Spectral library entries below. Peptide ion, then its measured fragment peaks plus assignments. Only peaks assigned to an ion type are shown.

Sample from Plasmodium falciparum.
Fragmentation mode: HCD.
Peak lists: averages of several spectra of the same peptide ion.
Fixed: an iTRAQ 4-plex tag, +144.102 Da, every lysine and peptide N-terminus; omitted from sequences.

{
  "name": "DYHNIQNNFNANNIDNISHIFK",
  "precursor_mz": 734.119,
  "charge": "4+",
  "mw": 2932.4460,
  "peaks": [[110.069, 298, "immonium H"], [136.073, 253, "immonium Y"], [145.105, 175, "intact tag"], [173.125, 40, "internal IS-CO"], [183.109, 46, "internal IS-H2O"], [186.083, 45, "internal NA"], [200.135, 106, "internal NI-CO"], [201.119, 59, "internal IS"], [202.078, 47, "internal DN-CO"], [225.094, 60, "internal SH"], [228.130, 86, "internal NI"], [229.089, 126, "internal NN"], [230.073, 52, "internal DN"], [242.145, 79, "internal IQ"], [260.131, 56, "b1"], [262.114, 57, "internal NF"], [280.628, 76, "b3++"], [291.210, 999, "y1"], [337.648, 319, "b4++"], [388.226, 40, "y5++"], [394.190, 64, "b5++"], [423.193, 61, "b2"], [438.277, 296, "y2"], [458.219, 48, "b6++"], [515.240, 39, "b7++"], [532.256, 72, "a3"], [551.360, 310, "y3"], [560.251, 119, "b3"], [674.294, 146, "b4"], [688.421, 54, "y4"], [775.450, 87, "y5"], [787.378, 57, "b5"]]
}
Confidence: 99%

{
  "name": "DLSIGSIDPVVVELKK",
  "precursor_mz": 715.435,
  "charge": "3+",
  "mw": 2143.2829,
  "peaks": [[145.108, 302, "intact tag"], [260.136, 667, "b1"], [291.215, 999, "y1"], [296.197, 253, "internal PVV"], [312.156, 162, "internal DPV"], [316.151, 173, "internal SID"], [338.752, 162, "y3++"], [373.173, 162, "internal GSID"], [442.243, 660, "b3-H2O"], [452.808, 211, "y5++"], [460.254, 662, "b3"], [502.343, 311, "y6++"], [555.327, 342, "b4-H2O"], [563.414, 497, "y2"], [573.338, 209, "b4"], [600.404, 436, "y8++"], [630.360, 322, "b5"], [676.499, 375, "y3"], [699.382, 312, "b6-H2O"], [717.390, 306, "b6"], [805.541, 335, "y4"], [904.610, 436, "y5"], [945.508, 591, "b8"], [1003.678, 335, "y6"], [1199.798, 168, "y8"]]
}
Confidence: 99%

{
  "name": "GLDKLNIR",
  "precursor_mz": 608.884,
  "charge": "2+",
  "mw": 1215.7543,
  "peaks": [[145.109, 158, "intact tag"], [158.092, 60, "y1-NH3"], [174.135, 67, "a1"], [175.119, 127, "y1"], [202.130, 116, "b1"], [287.220, 57, "a2"], [288.203, 52, "y2"], [315.214, 101, "b2"], [388.231, 61, "internal DK"], [394.267, 914, "y5++"], [402.246, 166, "y3"], [430.242, 999, "b3"], [451.783, 80, "y6++"], [465.287, 410, "b6++"], [500.331, 84, "internal KLN"], [515.330, 207, "y4"], [521.829, 214, "b7++"], [599.879, 332, "prec-H2O++"], [600.375, 657, "prec-NH3++"], [702.439, 142, "b4"], [787.532, 824, "y5"], [815.524, 63, "b5"], [902.556, 135, "y6"], [929.568, 162, "b6"], [1015.636, 71, "y7"], [1042.650, 55, "b7"]]
}
Confidence: 99%

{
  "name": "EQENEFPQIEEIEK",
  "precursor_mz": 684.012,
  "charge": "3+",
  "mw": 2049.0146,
  "peaks": [[145.109, 228, "intact tag"], [198.125, 116, "internal PQ-CO"], [215.140, 95, "internal IE-CO"], [225.125, 26, "internal IE-H2O"], [226.085, 43, "internal EN-H2O"], [226.120, 598, "internal PQ"], [231.099, 30, "internal EE-CO"], [241.083, 54, "internal EE-H2O"], [243.135, 83, "internal IE"], [244.094, 46, "internal EN"], [246.158, 65, "a1"], [258.110, 60, "internal QE"], [259.094, 87, "internal EE"], [274.153, 145, "b1"], [291.216, 999, "y1"], [339.204, 78, "internal PQI"], [372.179, 50, "internal IEE"], [402.214, 177, "b2"], [402.249, 247, "y2-H2O"], [420.260, 461, "y2"], [468.249, 38, "internal PQIE"], [503.262, 61, "a3"], [531.256, 249, "b3"], [533.345, 254, "y3"], [628.274, 51, "b4-NH3"], [644.379, 73, "y4-H2O"], [662.390, 147, "y4"], [746.349, 119, "a5"], [756.332, 29, "b5-H2O"], [757.321, 37, "b5-NH3"], [773.421, 67, "y5-H2O"], [774.344, 616, "b5"], [791.432, 173, "y5"], [893.414, 57, "a6"], [904.393, 26, "b6-NH3"], [904.518, 100, "y6"], [921.414, 209, "b6"], [1015.553, 43, "y7-NH3"]]
}
Confidence: 99%